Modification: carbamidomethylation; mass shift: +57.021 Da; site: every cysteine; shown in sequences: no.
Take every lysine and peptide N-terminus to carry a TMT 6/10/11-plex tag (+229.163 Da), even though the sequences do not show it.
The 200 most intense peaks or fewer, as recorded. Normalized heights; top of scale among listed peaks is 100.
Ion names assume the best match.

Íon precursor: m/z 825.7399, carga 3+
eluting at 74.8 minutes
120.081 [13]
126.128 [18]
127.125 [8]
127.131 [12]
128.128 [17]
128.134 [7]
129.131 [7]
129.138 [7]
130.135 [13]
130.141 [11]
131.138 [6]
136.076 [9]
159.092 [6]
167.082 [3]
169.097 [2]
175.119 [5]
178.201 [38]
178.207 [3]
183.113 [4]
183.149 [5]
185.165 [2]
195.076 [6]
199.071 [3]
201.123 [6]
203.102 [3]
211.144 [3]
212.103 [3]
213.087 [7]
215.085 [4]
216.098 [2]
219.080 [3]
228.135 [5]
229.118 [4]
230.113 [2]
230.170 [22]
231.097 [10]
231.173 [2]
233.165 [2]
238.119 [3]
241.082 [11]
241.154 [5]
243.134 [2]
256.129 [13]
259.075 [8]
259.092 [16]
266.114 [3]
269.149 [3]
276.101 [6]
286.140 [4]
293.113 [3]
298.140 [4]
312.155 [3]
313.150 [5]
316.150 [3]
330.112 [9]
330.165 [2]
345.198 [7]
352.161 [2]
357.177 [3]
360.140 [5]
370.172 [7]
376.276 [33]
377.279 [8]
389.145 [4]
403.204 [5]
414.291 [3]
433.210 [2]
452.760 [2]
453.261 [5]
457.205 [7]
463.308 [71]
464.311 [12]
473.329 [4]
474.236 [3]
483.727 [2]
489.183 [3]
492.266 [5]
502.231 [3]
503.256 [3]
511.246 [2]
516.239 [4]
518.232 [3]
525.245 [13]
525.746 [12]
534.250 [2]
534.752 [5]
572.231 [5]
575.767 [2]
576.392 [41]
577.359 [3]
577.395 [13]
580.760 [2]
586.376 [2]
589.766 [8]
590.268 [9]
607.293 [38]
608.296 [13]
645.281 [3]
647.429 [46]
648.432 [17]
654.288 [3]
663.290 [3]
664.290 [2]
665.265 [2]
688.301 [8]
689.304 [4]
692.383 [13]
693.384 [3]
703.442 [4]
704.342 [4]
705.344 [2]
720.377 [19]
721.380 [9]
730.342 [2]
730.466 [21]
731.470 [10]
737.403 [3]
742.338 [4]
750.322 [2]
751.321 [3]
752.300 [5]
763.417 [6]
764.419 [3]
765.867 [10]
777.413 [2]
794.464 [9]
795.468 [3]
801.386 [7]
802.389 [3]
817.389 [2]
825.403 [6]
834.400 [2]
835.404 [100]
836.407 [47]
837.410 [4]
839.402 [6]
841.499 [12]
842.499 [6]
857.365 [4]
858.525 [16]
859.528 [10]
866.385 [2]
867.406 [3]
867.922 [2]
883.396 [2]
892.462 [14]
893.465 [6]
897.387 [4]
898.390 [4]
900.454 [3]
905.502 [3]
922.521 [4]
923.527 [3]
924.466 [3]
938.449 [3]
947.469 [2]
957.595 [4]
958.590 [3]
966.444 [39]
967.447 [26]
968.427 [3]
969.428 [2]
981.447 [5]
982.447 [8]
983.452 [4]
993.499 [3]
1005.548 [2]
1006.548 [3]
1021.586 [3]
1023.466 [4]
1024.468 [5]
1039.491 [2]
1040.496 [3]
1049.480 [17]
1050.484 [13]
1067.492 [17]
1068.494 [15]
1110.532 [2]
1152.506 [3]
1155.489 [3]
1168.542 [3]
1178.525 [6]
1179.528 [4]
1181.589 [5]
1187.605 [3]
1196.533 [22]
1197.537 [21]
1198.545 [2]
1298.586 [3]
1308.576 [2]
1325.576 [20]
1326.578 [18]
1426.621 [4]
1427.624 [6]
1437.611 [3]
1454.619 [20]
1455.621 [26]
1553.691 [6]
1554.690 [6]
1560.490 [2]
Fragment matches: 376.276: y1 +K, 463.308: y2 +S, 576.392: y3 +L, 647.429: y4 +A, 794.464: y5 +M[Oxidation], 922.521: y6 +Q, 1021.586: y7 +V, 345.198: b1 +D, 492.266: b2 +F, 607.293: b3 +D, 720.377: b4 +L, 835.404: b5 +D, 966.444: b6 +M, 1067.492: b7 +T, 1196.533: b8 +E, 1325.576: b9 +E, 1454.619: b10 +E, 1553.691: b11 +V, 730.466: y5-CH4SO, 858.525: y6-CH4SO, 905.502: y6-NH3, 452.760: y6-H2O++, 957.595: y7-CH4SO, 817.389: b5-H2O, 1049.480: b7-H2O, 1178.525: b8-H2O, 692.383: a4, 938.449: a6, 1039.491: a7, 1168.542: a8, 1426.621: a10, 183.113: int. LS-H2O, 201.123: int. LS, 203.102: int. TE-CO, 213.087: int. TE-H2O, 219.080: int. M[Oxidation]A, 228.135: int. VQ, 229.118: int. DL, 231.097: int. TE, 241.082: int. EE-H2O, 259.092: int. EE, 276.101: int. QM[Oxidation], 357.177: int. EVQ, 360.140: int. TEE, 489.183: int. TEEE, 120.081: imm F, 230.170: tag ion, 126.128: tag reporter, 127.125: tag reporter, 127.131: tag reporter, 128.128: tag reporter, 128.134: tag reporter, 129.131: tag reporter, 129.138: tag reporter, 130.135: tag reporter, 130.141: tag reporter, 131.138: tag reporter, 231.173: tag ion M+1, 377.279: y1 M+1, 464.311: y2 M+1, 577.395: y3 M+1, 608.296: b3 M+1, 648.432: y4 M+1, 693.384: a4 M+1, 721.380: b4 M+1, 731.470: y5-CH4SO M+1, 795.468: y5 M+1, 836.407: b5 M+1, 837.410: b5 M+2, 859.528: y6-CH4SO M+1, 923.527: y6 M+1, 958.590: y7-CH4SO M+1, 967.447: b6 M+1, 1050.484: b7-H2O M+1, 1068.494: b7 M+1, 1179.528: b8-H2O M+1, 1197.537: b8 M+1, 1198.545: b8 M+2, 1326.578: b9 M+1, 1427.624: a10 M+1, 1455.621: b10 M+1, 1554.690: b11 M+1
Peptide call: DFDLDMTEEEVQM[Oxidation]ALSK (high, 99%)
Cleavages seen: 16 of 16; Protein match: BSD domain-containing protein 1 (Bsdc1, Q80Y55); Residues the ladder does not order: none

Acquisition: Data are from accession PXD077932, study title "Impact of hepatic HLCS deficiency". The specimen is from Mus musculus. The sample: run type: fraction series; material: liver; genotype: Hlcs floxed; time: 24 h fasted; tmt mix: eGFP-injected control and iCre-injected Hlcs liver knockout; fraction: 16. Proteolysis was carried out with trypsin. For these measurements the instrument was Orbitrap Fusion Lumos and fragmentation was done by HCD.